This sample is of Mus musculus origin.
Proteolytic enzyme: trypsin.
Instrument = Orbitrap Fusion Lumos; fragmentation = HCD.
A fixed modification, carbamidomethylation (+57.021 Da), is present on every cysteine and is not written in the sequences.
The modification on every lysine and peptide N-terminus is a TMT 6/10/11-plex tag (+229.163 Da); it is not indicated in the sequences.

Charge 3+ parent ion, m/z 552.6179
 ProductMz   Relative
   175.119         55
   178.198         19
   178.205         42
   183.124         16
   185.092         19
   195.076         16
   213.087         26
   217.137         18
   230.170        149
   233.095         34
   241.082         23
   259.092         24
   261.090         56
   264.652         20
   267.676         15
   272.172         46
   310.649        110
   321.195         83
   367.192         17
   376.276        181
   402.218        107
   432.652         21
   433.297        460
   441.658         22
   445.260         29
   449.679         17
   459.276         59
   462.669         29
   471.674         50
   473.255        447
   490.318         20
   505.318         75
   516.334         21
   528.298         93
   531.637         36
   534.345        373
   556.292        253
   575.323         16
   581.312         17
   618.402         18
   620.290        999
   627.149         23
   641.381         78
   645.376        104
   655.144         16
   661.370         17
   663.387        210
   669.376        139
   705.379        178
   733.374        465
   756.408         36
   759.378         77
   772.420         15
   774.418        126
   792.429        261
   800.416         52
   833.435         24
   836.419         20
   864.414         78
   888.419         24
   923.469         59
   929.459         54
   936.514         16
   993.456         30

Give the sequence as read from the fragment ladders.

Precursor record: m/z 552.6179 | charge 3+ | neutral mass 1654.832 Da.

Take water plus a proton (19.018) as the start and read the y series from the C-terminus:
y1 376.276: +357.258 = K(+229.16)
y2 433.297: +57.021 = G
y3 534.345: +101.048 = T
y4 663.387: +129.042 = E
y5 792.429: +129.042 = E
y6 923.469: +131.040 = M
From the final y ion to the whole peptide (MH+): 732.37 = a gap (residues unknown)

With a proton (1.007) as the starting point, the b ladder from the N-terminus reads:
b2 402.218: +401.211 = a gap that fits D + G, after taking off the terminal +229.16 (order open)
b3 473.255: +71.037 = A
b4 620.290: +147.035 = M(+15.99)
b5 733.374: +113.084 = L/I
b6 864.414: +131.040 = M
b7 993.456: +129.042 = E

The steps fix [401.211]AM[Oxidation]LMEETGK, where a mass stands for residues that they leave open. Mass does not tell L from I, so L stands for either.

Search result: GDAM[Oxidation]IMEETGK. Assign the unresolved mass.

The gap of 401.211 is [TMT6plex]-GD, calculated 401.211.
The whole peptide comes to 1654.831 Da, against 1654.832 measured.

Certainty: almost certain, 99%
Peak annotations: tag ion = 230.170; ME-CO internal = 233.095; EE-H2O internal = 241.082; EE internal = 259.092; ME internal = 261.090; y3^2 = 267.676; y1 = 376.276; b2 = 402.218; y2 = 433.297; a3 = 445.260; b3 = 473.255; y3-H2O = 516.334; y3 = 534.345; b4-CH4SO = 556.292; b4 = 620.290; y4-H2O = 645.376; y4 = 663.387; b5-CH4SO = 669.376; a5 = 705.379; b5 = 733.374; y5-H2O = 774.418; y5 = 792.429; b6-CH4SO = 800.416; a6 = 836.419; b6 = 864.414; y6 = 923.469; b7-CH4SO = 929.459; b7 = 993.456